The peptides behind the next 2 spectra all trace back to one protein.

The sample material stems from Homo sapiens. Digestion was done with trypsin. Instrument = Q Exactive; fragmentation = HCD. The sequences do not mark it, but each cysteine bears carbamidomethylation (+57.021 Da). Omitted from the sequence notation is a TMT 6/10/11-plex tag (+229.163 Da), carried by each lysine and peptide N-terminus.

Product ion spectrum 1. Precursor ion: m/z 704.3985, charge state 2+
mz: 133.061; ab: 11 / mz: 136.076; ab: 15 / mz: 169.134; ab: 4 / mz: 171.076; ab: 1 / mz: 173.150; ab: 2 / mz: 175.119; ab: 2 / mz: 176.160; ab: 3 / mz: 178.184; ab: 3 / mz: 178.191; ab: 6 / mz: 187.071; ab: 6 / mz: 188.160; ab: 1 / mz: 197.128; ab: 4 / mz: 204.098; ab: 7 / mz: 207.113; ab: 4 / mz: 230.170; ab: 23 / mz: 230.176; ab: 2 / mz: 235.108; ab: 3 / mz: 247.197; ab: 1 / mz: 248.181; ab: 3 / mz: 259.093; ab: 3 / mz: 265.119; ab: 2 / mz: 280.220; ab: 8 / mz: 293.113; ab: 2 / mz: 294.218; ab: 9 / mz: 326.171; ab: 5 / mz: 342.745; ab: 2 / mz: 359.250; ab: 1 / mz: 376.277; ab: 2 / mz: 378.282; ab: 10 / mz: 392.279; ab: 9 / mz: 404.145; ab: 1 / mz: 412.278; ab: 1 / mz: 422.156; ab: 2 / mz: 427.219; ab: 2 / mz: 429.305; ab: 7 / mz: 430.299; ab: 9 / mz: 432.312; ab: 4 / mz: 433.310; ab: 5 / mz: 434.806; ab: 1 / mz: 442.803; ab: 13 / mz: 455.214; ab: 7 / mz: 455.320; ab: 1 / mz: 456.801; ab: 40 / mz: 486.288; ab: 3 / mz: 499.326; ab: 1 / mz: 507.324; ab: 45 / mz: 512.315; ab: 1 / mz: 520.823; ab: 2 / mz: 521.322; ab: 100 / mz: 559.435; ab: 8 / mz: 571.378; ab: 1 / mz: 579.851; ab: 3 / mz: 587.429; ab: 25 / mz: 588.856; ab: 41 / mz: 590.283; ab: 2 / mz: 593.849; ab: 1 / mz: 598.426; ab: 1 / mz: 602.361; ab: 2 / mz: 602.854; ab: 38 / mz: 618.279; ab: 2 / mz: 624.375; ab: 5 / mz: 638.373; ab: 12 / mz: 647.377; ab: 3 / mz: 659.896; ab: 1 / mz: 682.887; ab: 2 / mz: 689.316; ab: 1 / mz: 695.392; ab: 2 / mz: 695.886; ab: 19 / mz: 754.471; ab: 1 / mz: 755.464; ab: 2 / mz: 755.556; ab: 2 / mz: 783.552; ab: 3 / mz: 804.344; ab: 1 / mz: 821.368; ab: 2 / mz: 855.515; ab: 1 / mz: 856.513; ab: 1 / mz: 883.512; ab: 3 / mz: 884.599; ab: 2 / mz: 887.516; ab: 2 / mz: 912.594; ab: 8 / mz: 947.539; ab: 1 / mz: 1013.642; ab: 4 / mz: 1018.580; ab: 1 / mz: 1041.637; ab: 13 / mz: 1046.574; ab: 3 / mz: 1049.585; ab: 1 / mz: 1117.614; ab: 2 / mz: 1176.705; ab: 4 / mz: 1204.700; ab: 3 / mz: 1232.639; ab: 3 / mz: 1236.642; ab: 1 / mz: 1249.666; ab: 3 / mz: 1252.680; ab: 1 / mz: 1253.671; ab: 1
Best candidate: KPVEEYAN
Confidence: secure, 98%
Other candidates: none in contention
Annotated peaks: 133.06: y1; 204.10: y2; 821.37: y7; 587.43: b1; 783.55: b3; 912.59: b4; 456.80: b4^2+; 1041.64: b5; 521.32: b5^2+; 1204.70: b6; 602.85: b6^2+; 638.37: b7^2+; 187.07: y2-17; 804.34: y7-17; 512.32: b5-18^2+; 593.85: b6-18^2+; 559.44: a1; 755.56: a3; 884.60: a4; 1013.64: a5; 1176.71: a6; 695.39: prec-18^2+; 695.89: prec-17^2+; 169.13: int(PV-28); 197.13: int(PV); 207.11: int(YA-28); 235.11: int(YA); 259.09: int(EE); 265.12: int(EY-28); 293.11: int(EY); 326.17: int(PVE); 404.15: int(EEY-18); 422.16: int(EEY); 455.21: int(PVEE); 618.28: int(PVEEY); 689.32: int(PVEEYA); 136.08: imm(Y); 230.17: tag ion

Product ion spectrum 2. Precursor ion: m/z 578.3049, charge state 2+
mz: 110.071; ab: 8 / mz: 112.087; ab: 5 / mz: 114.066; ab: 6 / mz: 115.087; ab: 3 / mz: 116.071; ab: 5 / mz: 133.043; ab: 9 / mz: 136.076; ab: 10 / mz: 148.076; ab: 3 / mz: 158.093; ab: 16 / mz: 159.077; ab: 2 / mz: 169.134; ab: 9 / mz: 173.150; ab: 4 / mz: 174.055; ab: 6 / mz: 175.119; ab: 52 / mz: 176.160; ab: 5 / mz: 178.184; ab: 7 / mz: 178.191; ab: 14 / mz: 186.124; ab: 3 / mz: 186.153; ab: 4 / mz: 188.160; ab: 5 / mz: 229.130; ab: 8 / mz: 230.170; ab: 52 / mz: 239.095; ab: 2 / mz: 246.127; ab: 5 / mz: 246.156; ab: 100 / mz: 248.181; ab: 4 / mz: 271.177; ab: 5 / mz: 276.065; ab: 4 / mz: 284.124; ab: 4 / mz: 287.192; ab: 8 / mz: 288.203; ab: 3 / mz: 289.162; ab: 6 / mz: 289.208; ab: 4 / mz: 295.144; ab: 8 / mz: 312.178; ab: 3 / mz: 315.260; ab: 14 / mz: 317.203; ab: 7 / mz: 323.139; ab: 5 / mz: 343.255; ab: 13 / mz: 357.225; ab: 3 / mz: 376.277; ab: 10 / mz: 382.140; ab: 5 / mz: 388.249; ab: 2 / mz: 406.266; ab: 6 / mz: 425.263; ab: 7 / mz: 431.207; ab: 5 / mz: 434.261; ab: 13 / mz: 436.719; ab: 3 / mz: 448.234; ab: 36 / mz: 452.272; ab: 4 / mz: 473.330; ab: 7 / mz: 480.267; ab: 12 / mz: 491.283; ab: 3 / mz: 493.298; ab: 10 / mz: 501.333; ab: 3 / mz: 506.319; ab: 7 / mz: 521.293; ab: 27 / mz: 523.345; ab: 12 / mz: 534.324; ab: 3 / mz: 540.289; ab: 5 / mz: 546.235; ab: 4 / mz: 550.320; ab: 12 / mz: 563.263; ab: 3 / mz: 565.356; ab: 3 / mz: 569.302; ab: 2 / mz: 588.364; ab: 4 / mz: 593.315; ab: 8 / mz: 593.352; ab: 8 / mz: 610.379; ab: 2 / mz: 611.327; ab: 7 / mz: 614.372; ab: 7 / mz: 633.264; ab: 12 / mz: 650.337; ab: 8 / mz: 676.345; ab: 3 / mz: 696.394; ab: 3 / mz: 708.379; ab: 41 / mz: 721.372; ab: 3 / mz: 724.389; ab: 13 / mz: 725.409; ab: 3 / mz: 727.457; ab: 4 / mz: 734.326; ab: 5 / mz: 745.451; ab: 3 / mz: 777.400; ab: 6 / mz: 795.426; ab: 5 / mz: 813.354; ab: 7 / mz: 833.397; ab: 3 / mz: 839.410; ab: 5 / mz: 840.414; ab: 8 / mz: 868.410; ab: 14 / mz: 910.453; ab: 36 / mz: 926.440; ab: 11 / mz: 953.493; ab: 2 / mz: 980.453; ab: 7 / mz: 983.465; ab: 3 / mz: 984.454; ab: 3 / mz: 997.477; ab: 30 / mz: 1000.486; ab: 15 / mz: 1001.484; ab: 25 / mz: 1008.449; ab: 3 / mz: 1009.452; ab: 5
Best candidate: SYLDCIR
Confidence: secure, 99%
Other candidates: none in contention
Annotated peaks: 175.12: y1; 288.20: y2; 448.23: y3; 563.26: y4; 676.35: y5; 839.41: y6; 317.20: b1; 480.27: b2; 593.35: b3; 708.38: b4; 868.41: b5; 158.09: y1-17; 271.18: y2-17; 431.21: y3-17; 546.24: y4-17; 289.21: a1; 452.27: a2; 565.36: a3; 840.41: a5; 569.30: prec-18^2+; 112.09: imm(R-17); 133.04: imm(C(cam)); 136.08: imm(Y); 230.17: tag ion

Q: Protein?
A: Serotransferrin (TF, P02787).

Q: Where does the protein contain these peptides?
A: SYLDCIR (63-69), KPVEEYAN (588-595).

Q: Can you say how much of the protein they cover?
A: In residues: 15 of 698, or 2%.